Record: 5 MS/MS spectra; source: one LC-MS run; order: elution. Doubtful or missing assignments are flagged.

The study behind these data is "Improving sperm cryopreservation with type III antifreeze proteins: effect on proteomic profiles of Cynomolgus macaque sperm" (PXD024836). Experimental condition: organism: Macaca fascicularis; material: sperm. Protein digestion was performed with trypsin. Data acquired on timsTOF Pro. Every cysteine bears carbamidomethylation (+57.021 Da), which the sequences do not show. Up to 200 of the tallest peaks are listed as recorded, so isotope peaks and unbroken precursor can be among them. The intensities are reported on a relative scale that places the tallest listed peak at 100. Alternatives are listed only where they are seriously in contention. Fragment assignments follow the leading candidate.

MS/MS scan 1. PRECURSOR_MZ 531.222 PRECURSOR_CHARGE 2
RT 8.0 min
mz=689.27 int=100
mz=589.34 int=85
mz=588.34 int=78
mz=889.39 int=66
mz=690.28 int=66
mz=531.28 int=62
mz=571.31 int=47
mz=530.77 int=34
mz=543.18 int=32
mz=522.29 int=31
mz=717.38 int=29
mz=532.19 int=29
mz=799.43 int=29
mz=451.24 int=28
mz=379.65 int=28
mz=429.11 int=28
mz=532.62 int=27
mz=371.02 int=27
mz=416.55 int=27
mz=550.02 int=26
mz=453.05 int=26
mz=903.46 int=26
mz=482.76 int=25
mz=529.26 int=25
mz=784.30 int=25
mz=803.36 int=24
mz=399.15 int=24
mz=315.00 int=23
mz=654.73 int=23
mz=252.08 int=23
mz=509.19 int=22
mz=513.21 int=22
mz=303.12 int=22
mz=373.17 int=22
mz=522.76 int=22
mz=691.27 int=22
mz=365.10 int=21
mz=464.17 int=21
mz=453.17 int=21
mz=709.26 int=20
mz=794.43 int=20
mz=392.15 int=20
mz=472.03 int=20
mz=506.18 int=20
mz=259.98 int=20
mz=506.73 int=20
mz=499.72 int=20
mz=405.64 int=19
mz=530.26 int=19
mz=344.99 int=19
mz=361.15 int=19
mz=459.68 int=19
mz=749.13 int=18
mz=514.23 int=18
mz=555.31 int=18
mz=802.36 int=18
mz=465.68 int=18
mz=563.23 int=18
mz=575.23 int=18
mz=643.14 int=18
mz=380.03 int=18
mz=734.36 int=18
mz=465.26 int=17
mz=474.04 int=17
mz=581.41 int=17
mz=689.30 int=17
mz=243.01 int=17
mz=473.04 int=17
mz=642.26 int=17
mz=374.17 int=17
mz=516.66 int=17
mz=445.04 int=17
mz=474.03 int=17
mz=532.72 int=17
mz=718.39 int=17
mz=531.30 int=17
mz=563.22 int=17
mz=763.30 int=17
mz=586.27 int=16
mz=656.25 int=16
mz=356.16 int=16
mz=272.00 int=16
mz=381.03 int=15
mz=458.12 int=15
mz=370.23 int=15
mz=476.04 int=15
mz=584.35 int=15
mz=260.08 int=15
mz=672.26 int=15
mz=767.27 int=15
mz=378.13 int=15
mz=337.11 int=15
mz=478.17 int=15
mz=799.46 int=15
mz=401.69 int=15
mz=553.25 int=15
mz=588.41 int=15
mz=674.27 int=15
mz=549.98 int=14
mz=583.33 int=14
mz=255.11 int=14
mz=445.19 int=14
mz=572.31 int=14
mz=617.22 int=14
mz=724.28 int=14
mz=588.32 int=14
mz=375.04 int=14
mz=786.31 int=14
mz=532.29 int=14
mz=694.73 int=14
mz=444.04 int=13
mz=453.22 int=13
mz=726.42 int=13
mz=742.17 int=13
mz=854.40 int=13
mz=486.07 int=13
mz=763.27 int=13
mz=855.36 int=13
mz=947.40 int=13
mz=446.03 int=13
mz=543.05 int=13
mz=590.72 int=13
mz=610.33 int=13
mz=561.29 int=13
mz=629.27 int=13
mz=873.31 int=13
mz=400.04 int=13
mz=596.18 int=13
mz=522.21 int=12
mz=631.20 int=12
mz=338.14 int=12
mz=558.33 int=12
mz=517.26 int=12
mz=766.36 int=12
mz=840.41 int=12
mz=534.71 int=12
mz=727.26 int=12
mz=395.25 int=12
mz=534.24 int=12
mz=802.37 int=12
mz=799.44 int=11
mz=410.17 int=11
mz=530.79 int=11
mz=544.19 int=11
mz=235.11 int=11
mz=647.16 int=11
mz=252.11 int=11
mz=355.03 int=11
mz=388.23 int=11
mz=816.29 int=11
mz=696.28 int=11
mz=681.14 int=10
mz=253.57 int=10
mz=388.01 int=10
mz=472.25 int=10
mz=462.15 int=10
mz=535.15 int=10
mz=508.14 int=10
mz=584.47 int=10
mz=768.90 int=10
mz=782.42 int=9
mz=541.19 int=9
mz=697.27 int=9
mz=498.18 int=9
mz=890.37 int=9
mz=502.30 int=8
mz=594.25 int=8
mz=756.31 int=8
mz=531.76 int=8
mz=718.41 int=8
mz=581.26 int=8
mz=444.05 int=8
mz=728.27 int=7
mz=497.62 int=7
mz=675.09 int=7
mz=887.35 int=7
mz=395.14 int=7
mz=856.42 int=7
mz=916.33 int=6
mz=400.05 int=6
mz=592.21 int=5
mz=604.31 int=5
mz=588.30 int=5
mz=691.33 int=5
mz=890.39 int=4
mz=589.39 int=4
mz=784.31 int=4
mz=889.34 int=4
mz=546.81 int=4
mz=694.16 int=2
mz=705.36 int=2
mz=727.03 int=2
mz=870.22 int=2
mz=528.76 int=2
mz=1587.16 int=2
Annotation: 889.39 y8 | 529.26 y5 | 784.30 b8 | 373.17 b4 | 709.26 b7-H2O | 802.36 y7 | 689.30 y6 | 260.08 b3 | 672.26 y6-NH3 | 401.69 y7^2 | 445.19 y8^2 | 727.26 b7 | 756.31 a8 | 728.27 b7 isotope | 890.39 y8 isotope
Candidate: DGSICHGGMK (confidence 0.40)
Measured neutral mass: 1060.429 Da

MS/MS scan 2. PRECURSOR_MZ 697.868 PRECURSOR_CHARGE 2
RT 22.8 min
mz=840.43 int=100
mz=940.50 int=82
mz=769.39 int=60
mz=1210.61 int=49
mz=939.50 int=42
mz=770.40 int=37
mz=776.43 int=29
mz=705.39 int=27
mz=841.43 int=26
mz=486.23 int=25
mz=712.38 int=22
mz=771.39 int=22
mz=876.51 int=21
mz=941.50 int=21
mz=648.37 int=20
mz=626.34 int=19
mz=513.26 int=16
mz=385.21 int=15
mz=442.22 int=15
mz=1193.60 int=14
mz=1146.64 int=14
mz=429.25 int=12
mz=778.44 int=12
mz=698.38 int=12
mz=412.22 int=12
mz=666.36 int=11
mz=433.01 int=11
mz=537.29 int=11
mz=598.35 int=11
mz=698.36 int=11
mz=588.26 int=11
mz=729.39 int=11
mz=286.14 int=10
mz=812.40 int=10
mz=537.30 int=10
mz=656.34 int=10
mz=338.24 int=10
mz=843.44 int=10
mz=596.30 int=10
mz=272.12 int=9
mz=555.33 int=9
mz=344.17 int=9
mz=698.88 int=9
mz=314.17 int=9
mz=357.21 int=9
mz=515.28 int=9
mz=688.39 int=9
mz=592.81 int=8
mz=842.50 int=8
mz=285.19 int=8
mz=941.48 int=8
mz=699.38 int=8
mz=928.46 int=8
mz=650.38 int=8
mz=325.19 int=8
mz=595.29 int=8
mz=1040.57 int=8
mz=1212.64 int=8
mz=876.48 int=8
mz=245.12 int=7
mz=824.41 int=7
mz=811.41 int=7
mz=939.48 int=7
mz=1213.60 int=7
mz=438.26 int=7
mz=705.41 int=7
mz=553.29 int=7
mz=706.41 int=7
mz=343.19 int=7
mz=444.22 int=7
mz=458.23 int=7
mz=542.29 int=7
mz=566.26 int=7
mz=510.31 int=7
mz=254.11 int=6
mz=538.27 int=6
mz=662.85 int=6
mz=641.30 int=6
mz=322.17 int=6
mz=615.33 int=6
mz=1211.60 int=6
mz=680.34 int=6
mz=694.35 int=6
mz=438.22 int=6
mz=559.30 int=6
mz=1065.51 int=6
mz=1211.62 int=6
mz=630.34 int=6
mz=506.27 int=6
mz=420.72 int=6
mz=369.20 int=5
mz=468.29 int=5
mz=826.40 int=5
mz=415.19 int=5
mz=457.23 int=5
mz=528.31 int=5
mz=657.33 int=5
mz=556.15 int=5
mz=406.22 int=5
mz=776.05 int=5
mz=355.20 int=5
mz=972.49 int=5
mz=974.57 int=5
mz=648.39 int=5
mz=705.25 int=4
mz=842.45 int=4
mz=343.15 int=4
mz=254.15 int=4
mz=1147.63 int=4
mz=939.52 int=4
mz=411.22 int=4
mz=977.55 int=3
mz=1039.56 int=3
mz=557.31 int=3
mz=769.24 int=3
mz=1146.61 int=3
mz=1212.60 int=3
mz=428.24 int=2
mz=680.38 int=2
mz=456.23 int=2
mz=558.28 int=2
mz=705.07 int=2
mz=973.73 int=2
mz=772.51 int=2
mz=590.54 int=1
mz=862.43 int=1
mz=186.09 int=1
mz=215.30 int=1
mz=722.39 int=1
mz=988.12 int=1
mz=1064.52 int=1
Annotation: 840.43 y8 | 769.39 y7 | 1210.61 y12 | 939.50 y9 | 776.43 y8-CH4SO | 712.38 y6 | 626.34 b7 | 385.21 y7^2 | 1193.60 y12-NH3 | 598.35 a7 | 286.14 internal IGD | 537.30 b6-H2O | 314.17 internal DVV | 1212.64 y12 2nd isotope | 615.33 y5 | 438.22 b5-H2O | 1211.62 y12 isotope | 420.72 y8^2 | 468.29 y4 | 415.19 internal GPM[+15.9949]L | 355.20 y3 | 974.57 y10-CH4SO | 1146.61 y12-CH4SO | 428.24 a5 | 456.23 b5
Candidate: AIGDVVAGPM[+15.9949]LAHK (confidence 0.99)
PTMs: oxidation on M10; Formula: C61H103N17O18S; Calculated mass: 1393.7388 Da; Matched intensity: 33%; Backbone bonds with an ion: 8 of 13; Measured neutral mass: 1393.721 Da; Order not shown by the fragments: A1-I2, G3-V5, A12-K14

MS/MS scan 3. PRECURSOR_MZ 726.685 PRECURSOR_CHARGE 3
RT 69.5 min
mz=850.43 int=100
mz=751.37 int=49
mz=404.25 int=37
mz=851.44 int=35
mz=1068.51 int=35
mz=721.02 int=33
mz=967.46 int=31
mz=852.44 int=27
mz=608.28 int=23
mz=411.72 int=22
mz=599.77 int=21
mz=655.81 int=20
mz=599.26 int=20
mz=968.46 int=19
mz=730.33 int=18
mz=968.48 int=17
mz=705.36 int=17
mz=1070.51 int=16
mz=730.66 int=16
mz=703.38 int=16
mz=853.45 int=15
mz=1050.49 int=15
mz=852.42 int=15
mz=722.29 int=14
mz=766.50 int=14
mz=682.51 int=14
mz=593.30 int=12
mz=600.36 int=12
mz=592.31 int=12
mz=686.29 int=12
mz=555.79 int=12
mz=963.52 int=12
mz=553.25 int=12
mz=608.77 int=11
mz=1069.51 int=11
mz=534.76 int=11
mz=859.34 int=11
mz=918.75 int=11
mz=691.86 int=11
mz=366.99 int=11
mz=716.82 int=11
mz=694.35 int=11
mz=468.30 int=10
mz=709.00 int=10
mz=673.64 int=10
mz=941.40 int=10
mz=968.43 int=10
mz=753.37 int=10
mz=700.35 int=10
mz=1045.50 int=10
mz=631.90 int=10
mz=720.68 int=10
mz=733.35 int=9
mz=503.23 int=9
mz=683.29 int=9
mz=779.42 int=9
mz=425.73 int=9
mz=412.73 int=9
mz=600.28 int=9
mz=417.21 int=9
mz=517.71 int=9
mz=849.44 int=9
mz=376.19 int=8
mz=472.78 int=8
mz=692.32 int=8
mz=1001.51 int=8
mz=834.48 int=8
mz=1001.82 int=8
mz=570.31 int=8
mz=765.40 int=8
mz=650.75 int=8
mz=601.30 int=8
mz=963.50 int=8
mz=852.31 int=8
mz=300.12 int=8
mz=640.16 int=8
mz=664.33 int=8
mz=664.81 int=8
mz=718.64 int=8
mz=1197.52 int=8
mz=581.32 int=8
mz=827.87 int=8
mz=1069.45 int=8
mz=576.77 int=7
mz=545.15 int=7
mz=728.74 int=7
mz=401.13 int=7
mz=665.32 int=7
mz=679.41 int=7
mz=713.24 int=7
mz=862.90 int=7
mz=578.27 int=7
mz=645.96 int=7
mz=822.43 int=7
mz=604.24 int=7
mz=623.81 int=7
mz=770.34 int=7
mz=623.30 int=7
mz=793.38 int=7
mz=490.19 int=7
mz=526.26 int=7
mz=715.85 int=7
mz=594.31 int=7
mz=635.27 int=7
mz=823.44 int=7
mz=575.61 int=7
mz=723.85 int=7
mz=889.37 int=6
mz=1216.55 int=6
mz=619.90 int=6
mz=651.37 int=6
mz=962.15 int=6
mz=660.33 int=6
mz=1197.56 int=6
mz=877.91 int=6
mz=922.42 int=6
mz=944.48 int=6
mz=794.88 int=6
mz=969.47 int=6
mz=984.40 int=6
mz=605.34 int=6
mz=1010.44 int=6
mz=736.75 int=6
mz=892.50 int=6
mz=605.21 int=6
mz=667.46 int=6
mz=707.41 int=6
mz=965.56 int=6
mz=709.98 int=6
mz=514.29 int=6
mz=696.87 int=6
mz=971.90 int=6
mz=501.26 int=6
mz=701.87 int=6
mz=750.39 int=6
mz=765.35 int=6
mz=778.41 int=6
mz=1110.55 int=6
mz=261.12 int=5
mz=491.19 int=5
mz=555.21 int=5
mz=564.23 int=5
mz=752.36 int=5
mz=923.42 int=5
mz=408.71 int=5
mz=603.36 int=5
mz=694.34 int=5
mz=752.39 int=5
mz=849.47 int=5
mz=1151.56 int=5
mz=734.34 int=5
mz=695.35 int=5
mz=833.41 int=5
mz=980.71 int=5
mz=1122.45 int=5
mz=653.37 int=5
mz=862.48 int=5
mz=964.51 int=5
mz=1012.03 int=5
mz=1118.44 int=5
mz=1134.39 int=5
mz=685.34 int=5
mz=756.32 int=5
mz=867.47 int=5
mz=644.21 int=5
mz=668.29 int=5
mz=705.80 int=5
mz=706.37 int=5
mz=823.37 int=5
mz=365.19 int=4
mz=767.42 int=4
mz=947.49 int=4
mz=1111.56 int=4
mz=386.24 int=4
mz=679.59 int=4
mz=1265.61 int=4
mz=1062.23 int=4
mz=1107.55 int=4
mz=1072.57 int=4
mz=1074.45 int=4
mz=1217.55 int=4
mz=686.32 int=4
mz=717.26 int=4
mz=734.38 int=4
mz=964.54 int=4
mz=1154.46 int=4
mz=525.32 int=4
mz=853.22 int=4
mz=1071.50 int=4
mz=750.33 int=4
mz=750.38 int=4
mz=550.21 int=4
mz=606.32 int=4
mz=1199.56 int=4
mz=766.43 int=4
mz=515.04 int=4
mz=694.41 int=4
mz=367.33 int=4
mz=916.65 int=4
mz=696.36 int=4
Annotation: 850.43 b8 | 751.37 b7 | 404.25 y4 | 851.44 b8 isotope | 1068.51 y10 | 721.02 prec-NH3^3 | 967.46 y9 | 852.44 b8 2nd isotope | 608.28 y11^2 | 599.77 y11-NH3^2 | 655.81 y12-H2O^2 | 599.26 y11-H2O^2 | 968.46 y9 isotope | 705.36 y13-H2O^2 | 853.45 b8 3rd isotope | 1050.49 y10-H2O | 593.30 b5 | 555.79 b10^2 | 963.52 b9 | 1069.51 y10 isotope | 534.76 y10^2 | 694.35 b6 | 720.68 prec-H2O^3 | 733.35 b7-H2O | 425.73 b8^2 | 417.21 b8-NH3^2 | 376.19 b7^2 | 765.40 y7 | 664.81 y12^2 | 1197.52 y11-H2O | 793.38 y15^2 | 526.26 y10-NH3^2 | 922.42 b17-H2O^2 | 969.47 y9 2nd isotope | 1110.55 b10 | 752.36 b7 isotope | 734.34 b7-NH3 | 695.35 b6 isotope | 833.41 b8-NH3 | 756.32 b14-NH3^2 | 1111.56 b10 isotope | 386.24 y4-H2O | 696.36 b6 2nd isotope
Candidate: N[+0.9840]LHNITGVLM[+15.9949]TDSDFVSAVK (confidence 0.55); else NLHN[+0.9840]ITGVLM[+15.9949]TDSDFVSAVK (confidence 0.30)
These differ only in where the modification sits.
Measured neutral mass: 2177.033 Da

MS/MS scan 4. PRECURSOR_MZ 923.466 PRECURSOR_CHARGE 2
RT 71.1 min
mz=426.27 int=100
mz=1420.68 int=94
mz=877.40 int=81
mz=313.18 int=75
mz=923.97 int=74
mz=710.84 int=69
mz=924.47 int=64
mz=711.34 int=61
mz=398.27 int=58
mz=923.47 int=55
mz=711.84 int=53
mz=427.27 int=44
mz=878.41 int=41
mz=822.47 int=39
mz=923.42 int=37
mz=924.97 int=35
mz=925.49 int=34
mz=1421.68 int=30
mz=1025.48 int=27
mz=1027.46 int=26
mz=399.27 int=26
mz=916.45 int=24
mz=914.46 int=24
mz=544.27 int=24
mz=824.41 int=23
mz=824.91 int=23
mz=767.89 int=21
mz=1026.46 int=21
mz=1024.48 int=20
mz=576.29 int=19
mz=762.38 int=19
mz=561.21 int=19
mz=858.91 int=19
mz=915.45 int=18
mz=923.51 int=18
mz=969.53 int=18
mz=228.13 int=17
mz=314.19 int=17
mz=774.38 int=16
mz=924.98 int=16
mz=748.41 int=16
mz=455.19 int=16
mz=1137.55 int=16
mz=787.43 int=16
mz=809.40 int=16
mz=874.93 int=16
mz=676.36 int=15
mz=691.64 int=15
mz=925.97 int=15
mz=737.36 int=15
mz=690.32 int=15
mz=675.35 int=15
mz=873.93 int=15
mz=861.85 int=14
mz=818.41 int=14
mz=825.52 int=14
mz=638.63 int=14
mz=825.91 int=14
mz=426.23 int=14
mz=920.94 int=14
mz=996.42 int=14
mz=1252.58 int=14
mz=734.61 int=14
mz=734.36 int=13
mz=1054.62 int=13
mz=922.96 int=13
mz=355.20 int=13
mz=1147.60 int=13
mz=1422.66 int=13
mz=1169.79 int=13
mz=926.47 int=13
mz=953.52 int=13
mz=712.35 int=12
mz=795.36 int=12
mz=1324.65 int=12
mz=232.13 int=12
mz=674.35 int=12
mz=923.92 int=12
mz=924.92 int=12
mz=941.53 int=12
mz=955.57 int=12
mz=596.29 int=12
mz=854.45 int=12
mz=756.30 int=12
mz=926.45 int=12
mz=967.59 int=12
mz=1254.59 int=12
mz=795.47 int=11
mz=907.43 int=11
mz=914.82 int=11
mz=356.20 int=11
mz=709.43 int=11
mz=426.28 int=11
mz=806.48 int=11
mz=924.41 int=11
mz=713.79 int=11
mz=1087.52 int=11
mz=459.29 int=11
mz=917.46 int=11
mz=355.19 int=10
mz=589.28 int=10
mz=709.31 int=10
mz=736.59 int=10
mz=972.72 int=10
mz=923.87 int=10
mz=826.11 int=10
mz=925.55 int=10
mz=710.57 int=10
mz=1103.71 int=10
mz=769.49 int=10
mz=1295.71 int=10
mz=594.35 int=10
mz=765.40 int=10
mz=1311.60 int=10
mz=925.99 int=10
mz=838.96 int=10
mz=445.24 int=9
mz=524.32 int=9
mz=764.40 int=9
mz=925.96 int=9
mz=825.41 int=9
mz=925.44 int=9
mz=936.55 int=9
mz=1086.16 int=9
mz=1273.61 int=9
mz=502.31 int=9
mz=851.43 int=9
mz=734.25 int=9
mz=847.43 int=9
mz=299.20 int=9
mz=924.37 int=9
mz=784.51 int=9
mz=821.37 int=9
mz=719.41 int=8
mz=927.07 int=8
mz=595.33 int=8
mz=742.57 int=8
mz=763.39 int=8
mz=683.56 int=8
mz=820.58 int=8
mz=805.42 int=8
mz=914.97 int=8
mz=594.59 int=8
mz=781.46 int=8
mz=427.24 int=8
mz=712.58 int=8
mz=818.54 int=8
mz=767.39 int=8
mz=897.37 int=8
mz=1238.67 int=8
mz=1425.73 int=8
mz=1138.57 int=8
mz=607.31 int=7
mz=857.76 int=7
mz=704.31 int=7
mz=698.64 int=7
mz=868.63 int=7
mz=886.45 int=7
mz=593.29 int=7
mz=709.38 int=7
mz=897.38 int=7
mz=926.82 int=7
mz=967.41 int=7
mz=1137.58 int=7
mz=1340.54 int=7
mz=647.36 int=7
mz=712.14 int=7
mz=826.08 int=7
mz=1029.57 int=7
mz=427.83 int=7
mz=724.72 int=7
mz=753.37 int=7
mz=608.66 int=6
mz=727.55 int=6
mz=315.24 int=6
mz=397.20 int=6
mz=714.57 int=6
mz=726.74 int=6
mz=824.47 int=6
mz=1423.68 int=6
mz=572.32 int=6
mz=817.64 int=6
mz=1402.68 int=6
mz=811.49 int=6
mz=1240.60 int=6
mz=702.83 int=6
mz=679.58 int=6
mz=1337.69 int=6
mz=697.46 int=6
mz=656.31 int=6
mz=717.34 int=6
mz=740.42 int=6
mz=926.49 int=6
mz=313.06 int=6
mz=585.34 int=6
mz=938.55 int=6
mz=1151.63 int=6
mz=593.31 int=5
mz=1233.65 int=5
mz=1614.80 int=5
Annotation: 426.27 b4 | 1420.68 y13 | 877.40 y8 | 313.18 b3 | 710.84 y13^2 | 711.34 y13^2 isotope | 398.27 a4 | 923.47 prec^2 | 711.84 y13^2 2nd isotope | 427.27 b4 isotope | 878.41 y8 isotope | 822.47 b8 | 1421.68 y13 isotope | 399.27 a4 isotope | 914.46 prec-H2O^2 | 544.27 internal PADLF | 824.41 y15^2 | 824.91 y15^2 isotope | 1024.48 y9 | 576.29 y5 | 762.38 y7 | 969.53 b9 | 314.19 b3 isotope | 1137.55 y10 | 675.35 y6 | 873.93 y16^2 | 1252.58 y11 | 712.35 y13^2 3rd isotope | 232.13 y2 | 941.53 a9 | 594.35 b6 | 763.39 y7 isotope | 914.97 prec-H2O^2 isotope | 427.24 y4-H2O | 767.39 y14^2 | 709.38 b7 | 397.20 internal LPAD | 1402.68 y13-H2O | 1614.80 b15
Candidate: VVNLPADLFN[+0.9840]SVMNVGR (confidence 0.99)
PTMs: deamidation on N10; Formula: C81H132N22O25S; Calculated mass: 1844.9455 Da; Matched intensity: 39%; Backbone bonds with an ion: 12 of 16; Measured neutral mass: 1844.917 Da; Order not shown by the fragments: P5-A6, M13-V15, G16-R17

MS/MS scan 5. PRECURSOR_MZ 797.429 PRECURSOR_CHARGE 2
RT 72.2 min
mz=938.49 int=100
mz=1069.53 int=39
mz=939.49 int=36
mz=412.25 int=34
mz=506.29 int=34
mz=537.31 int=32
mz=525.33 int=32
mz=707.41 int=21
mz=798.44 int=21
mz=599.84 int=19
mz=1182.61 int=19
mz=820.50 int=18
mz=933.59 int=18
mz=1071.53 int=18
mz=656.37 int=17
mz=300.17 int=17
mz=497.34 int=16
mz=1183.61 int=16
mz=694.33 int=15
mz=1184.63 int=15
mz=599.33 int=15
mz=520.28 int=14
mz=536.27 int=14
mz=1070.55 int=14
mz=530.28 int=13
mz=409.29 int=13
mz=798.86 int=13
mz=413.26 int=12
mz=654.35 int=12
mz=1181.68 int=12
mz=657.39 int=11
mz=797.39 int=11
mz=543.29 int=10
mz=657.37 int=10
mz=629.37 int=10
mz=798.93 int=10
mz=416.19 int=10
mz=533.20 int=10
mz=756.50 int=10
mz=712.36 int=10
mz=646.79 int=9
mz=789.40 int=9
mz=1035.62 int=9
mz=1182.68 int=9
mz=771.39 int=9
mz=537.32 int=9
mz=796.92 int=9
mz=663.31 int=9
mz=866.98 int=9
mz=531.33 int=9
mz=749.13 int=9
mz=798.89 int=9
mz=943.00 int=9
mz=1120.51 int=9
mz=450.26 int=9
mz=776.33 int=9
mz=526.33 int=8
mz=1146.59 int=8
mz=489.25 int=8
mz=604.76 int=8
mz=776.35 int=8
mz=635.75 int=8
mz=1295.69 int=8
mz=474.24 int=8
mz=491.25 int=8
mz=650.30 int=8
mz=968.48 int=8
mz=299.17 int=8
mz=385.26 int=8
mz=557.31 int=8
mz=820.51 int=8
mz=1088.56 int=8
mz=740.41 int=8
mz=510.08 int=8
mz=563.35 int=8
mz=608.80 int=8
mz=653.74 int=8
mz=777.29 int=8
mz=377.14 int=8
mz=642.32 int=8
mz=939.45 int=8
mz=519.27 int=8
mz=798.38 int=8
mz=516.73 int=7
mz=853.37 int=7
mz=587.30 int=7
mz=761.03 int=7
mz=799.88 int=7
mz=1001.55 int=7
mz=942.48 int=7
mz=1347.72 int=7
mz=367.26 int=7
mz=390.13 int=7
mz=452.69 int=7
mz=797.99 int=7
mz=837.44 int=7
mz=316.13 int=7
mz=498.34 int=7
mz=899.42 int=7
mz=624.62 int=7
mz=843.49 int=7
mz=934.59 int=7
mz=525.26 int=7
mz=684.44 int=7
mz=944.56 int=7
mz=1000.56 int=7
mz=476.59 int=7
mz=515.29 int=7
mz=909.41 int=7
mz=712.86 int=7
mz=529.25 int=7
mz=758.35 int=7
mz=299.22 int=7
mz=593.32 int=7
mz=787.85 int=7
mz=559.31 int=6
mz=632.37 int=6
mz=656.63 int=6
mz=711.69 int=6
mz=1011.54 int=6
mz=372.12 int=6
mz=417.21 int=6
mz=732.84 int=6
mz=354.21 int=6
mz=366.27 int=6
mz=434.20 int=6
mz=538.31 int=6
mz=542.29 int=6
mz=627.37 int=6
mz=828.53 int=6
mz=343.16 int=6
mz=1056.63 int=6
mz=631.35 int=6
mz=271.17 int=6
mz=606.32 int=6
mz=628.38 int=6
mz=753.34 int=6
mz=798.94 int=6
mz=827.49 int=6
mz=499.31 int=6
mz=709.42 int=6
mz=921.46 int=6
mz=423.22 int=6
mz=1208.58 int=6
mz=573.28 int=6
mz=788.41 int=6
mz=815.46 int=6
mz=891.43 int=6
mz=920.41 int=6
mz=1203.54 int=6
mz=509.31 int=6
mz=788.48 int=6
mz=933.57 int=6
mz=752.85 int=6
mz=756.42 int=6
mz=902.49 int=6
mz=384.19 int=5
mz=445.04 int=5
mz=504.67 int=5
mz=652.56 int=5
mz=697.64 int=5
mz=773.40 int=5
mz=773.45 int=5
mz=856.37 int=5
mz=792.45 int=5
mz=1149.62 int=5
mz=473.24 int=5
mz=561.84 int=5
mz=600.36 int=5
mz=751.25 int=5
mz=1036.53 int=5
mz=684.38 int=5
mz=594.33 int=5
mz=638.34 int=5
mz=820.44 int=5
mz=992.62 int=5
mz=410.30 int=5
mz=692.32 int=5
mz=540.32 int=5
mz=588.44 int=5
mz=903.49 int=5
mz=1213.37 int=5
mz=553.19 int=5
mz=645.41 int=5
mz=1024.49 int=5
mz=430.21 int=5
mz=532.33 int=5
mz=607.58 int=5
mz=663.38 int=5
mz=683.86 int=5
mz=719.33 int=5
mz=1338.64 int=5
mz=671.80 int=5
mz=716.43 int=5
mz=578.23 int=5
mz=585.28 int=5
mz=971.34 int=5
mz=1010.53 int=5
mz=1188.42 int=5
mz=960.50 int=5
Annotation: 938.49 y8 | 1069.53 y9 | 939.49 y8 isotope | 412.25 b5 | 506.29 y4 | 525.33 b6 | 1182.61 y10 | 656.37 b7 | 497.34 a6 | 1183.61 y10 isotope | 1070.55 b11-H2O | 413.26 b5 isotope | 526.33 b6 isotope | 1295.69 y11 | 299.17 b4 | 1088.56 b11 | 740.41 y6 | 1001.55 b10 | 498.34 a6 isotope | 593.32 y5 | 271.17 a4 | 628.38 a7 | 921.46 y8-NH3 | 788.41 prec-H2O^2 | 594.33 y5 isotope | 683.86 y12^2
Candidate: GGLAIIMPTFSPYVK (confidence 0.99)
PTMs: none; Formula: C76H120N16O19S; Calculated mass: 1592.8636 Da; Matched intensity: 25%; Backbone bonds with an ion: 8 of 14; Measured neutral mass: 1592.843 Da; Order not shown by the fragments: G1-L3, P8-T9, P12-K15